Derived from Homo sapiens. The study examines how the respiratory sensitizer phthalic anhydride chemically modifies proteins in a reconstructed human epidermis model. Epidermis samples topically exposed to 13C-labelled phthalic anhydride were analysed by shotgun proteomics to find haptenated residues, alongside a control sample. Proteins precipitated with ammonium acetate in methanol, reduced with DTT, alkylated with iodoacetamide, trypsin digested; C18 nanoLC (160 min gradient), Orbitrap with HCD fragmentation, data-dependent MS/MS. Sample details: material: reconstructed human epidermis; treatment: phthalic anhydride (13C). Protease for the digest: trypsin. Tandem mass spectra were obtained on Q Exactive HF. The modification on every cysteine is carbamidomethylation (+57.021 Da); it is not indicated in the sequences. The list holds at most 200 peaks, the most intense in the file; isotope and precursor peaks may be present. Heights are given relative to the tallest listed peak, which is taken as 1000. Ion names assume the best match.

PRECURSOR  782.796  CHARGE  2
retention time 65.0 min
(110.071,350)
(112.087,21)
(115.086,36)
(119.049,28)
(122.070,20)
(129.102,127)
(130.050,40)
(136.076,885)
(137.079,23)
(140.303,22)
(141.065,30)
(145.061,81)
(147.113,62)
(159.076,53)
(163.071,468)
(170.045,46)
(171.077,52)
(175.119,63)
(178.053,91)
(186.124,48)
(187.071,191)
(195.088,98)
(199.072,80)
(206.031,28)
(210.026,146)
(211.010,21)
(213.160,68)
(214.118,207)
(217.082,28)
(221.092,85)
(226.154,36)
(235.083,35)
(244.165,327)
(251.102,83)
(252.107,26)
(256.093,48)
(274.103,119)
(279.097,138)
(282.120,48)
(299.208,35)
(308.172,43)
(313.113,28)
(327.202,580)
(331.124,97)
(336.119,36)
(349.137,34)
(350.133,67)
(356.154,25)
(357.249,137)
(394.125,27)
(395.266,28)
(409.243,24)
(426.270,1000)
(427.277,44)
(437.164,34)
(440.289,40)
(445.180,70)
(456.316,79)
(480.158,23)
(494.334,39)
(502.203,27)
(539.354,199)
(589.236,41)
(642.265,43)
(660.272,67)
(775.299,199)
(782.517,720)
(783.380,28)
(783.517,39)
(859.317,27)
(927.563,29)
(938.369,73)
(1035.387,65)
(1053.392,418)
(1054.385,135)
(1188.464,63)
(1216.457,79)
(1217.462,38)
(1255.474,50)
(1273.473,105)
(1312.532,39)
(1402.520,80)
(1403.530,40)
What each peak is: 163.071 y2 +SG | 349.137 y4 +GE | 195.088 b2 +HG | 282.120 b3 +S | 445.180 b4 +Y | 502.203 b5 +G | 589.236 b6 +S | 660.272 b7 +A | 775.299 b8 +D | 938.369 b9 +Y | 1053.392 b10 +D | 1216.457 b11 +Y | 1273.473 b12 +G | 1402.520 b13 +E | 145.061 y2-H2O | 274.103 y3-H2O | 331.124 y4-H2O | 642.265 b7-H2O | 1035.387 b10-H2O | 1255.474 b12-H2O | 1188.464 a11 | 141.065 int SA-H2O | 159.076 int SA | 187.071 int AD | 199.072 int ES-H2O | 217.082 int ES | 221.092 int YG | 251.102 int SY | 279.097 int DY | 336.119 int DYG | 350.133 int ADY | 394.125 int DYD | 437.164 int SADY | 110.071 Imm-H | 136.076 Imm-Y | 137.079 Imm-Y+i | 252.107 int SY+i | 1217.462 b11+i | 1403.530 b13+i
Likeliest peptide: HGSYGSADYDYGESG
Match confidence: almost certain, 99%
Mods: none
Formula: C66H85N17O28
Backbone bonds with an ion: 12 of 14
From protein: Filaggrin (FLG, P20930)
Position in protein: 3976-3990
Protein's organism: Homo sapiens
Observed mass: 1563.577 Da
Specificity: one end was not made by the enzyme